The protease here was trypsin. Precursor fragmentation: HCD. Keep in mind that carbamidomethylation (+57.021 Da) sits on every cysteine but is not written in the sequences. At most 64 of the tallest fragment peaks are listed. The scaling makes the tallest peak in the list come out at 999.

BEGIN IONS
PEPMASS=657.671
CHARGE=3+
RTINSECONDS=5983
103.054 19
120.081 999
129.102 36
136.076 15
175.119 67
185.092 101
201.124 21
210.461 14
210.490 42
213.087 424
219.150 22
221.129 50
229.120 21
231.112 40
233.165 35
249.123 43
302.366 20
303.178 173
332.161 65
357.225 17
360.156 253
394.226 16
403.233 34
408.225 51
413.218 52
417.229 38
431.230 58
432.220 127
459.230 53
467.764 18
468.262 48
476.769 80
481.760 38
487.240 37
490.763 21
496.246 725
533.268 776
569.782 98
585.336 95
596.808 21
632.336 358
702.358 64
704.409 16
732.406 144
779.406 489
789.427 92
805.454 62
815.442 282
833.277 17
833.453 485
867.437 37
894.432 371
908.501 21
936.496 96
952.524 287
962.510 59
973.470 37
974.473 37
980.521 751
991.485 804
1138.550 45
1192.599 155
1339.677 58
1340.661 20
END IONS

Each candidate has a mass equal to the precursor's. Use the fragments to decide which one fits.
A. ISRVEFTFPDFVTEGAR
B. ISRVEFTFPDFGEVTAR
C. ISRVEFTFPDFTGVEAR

ISRVEFTFPDFVTEGAR, labeled A. Matching the b and y ions to the spectrum gives 22 for A, 19 for B and 19 for C.

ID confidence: 0.99
Identified fragments: imm. F 120.081; y(1) 175.119; internal PD-CO 185.092; b(2) 201.124; internal PD 213.087; internal FT-CO 221.129; internal VE 229.120; internal FT-H2O 231.112; internal FT 249.123; y(3) 303.178; b(3) 357.225; internal FPD 360.156; b(7)-H2O++ 408.225; b(7)++ 417.229; y(4) 432.220; b(8)-H2O++ 481.760; y(9)-H2O++ 487.240; b(8)++ 490.763; y(9)++ 496.246; y(5) 533.268; y(10)++ 569.782; b(5) 585.336; b(10)++ 596.808; y(6) 632.336; a(6) 704.409; b(6) 732.406; y(7) 779.406; a(7) 805.454; b(7)-H2O 815.442; b(7) 833.453; y(8) 894.432; a(8) 952.524; b(8)-H2O 962.510; y(9)-H2O 973.470; y(9)-H2O isotope 974.473; b(8) 980.521; y(9) 991.485; y(10) 1138.550; b(10) 1192.599; b(11) 1339.677